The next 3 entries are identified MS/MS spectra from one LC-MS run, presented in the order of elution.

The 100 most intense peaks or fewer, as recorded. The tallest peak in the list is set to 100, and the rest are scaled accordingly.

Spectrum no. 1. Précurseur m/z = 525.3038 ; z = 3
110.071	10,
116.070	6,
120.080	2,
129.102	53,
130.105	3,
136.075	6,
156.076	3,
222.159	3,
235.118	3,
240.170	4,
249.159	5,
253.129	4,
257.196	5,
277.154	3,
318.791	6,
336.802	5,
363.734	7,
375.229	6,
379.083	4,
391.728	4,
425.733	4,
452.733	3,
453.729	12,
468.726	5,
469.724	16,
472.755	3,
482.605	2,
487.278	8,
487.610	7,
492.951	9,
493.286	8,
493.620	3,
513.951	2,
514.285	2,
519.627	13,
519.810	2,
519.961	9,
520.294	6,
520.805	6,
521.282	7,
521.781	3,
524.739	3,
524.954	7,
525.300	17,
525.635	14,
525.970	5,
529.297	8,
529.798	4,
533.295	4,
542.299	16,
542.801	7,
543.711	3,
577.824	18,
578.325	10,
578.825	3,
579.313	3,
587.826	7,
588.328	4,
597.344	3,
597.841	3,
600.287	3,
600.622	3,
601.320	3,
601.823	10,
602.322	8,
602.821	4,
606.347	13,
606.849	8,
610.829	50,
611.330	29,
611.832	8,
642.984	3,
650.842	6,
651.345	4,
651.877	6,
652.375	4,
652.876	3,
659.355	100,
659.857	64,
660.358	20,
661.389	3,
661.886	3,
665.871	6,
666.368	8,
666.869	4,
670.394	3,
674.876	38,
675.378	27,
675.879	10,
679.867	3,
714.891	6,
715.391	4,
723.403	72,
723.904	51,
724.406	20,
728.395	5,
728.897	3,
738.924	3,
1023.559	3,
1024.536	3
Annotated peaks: 116.070 [y1+ +P], 253.129 [y2+ +H], 375.229 [y6++], 521.282 [y8++ +YE], 577.824 [y9++ +L], 659.355 [y10++ +Y], 723.403 [y11++ +K], 482.605 [y11+++], 257.196 [b2+ +KK], 129.102 [b2++], 661.389 [b10++], 235.118 [y2-H2O+], 1024.536 [y8-NH3+], 650.842 [y10-NH3++], 714.891 [y11-NH3++], 240.170 [b2-NH3+], 519.627 [precursor-NH3+++], 525.300 [precursor+++], 249.159 [internal YL-CO], 277.154 [internal YL], 110.071 [H immonium], 136.075 [Y immonium], 519.961 [precursor-NH3+++ 13C], 520.294 [precursor-NH3+++ 13C2], 521.781 [y8++ 13C], 525.635 [precursor+++ 13C], 525.970 [precursor+++ 13C2], 578.325 [y9++ 13C], 578.825 [y9++ 13C2], 651.345 [y10-NH3++ 13C], 659.857 [y10++ 13C], 660.358 [y10++ 13C2], 661.886 [b10++ 13C], 715.391 [y11-NH3++ 13C], 723.904 [y11++ 13C], 724.406 [y11++ 13C2]
Best hit: KKYLYEIARRHP (confidence 99%)
Mods: none; Matched intensity: 55%; Cleavages seen: 7 of 11

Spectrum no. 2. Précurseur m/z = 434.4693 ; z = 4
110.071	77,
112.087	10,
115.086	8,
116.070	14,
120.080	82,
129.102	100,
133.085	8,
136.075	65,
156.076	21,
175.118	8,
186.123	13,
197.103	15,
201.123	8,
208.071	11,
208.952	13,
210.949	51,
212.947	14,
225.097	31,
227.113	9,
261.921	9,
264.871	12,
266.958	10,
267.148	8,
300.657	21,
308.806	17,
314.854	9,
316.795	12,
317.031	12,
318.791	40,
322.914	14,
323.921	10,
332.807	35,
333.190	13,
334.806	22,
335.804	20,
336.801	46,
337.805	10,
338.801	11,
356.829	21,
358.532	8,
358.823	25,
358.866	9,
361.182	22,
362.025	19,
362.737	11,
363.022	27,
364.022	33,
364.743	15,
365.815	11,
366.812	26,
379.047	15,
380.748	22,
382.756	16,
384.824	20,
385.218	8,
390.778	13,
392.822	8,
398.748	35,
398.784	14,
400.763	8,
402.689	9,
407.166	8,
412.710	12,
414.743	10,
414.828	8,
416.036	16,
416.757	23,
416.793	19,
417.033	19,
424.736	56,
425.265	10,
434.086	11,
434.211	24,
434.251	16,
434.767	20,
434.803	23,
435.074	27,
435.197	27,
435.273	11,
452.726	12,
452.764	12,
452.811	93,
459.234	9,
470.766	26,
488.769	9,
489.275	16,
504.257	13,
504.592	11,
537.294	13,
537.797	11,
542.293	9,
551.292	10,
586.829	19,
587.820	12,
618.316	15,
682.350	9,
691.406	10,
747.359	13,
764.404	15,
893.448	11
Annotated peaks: 361.182 [y3+ +REG], 489.275 [y4+ +K], 618.316 [y5+ +E], 747.359 [y6+ +E], 682.350 [y11++], 504.257 [y12+++ +F], 412.710 [y13++++ +H], 225.097 [b2+ +SH], 402.689 [b6++], 459.234 [b7++ +L], 300.657 [y5-H2O++], 197.103 [a2+], 110.071 [H immonium], 112.087 [R-NH3 immonium], 120.080 [F immonium], 504.592 [y12+++ 13C]
Best hit: SHFFRELAEEKREG (confidence 99%)
Mods: none; Matched intensity: 19%; Cleavages seen: 9 of 13

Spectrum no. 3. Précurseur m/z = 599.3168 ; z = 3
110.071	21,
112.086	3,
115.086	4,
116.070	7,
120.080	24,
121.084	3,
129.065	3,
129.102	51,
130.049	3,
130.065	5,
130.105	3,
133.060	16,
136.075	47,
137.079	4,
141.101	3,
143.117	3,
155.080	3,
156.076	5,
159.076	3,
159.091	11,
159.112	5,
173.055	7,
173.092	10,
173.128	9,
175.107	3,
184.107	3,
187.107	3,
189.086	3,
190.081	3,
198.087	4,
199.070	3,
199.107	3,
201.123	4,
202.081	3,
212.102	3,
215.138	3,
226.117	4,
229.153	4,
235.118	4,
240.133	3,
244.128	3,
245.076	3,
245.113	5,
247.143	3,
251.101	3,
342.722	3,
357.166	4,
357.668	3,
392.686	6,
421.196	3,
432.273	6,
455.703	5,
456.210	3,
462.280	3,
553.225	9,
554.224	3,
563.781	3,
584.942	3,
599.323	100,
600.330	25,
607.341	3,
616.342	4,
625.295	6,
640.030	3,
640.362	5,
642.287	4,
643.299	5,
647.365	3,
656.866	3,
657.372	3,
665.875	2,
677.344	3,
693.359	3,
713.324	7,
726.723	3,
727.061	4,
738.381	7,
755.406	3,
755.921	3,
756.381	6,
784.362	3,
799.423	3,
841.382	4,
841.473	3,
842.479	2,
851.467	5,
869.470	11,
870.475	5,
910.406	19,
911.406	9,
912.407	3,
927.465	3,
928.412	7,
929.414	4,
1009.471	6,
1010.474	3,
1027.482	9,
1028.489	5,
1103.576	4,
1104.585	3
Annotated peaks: 133.060 [y1+ +N], 190.081 [y2+ +G], 693.359 [y6+], 927.465 [y8+ +PH], 245.076 [b2+ +ED], 643.299 [b5+ +LER], 756.381 [b6+ +L], 869.470 [b7+ +L], 1103.576 [b9+ +PH], 616.342 [b10++ +K], 665.875 [b11++ +V], 173.055 [y2-NH3+], 625.295 [b5-H2O+], 738.381 [b6-H2O+], 851.467 [b7-H2O+], 607.341 [b10-H2O++], 656.866 [b11-H2O++], 841.473 [a7+], 462.280 [internal PHKV], 110.071 [H immonium], 112.086 [R-NH3 immonium], 120.080 [F immonium], 121.084 [F immonium 13C], 657.372 [b11-H2O++ 13C], 842.479 [a7+ 13C], 870.475 [b7+ 13C], 1104.585 [b9+ 13C]
Best hit: EDLERLLPHKVFEGN (confidence 99%)
Mods: none; Matched intensity: 23%; Cleavages seen: 9 of 14

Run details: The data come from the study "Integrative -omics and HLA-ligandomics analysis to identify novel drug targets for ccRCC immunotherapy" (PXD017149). In terms of species, the sample is from Homo sapiens. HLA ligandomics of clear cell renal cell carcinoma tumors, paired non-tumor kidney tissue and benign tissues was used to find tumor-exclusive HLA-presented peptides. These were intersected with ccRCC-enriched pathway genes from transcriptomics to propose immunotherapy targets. Sample details: material: tumor tissue; clinical group: clear cell renal cell carcinoma; extract: HLA class II peptides (Tü39 and L243 immunoprecipitation). No digest: the peptides were measured without adding a protease. The fragmentation method was HCD, and the measurements were made on LTQ Orbitrap.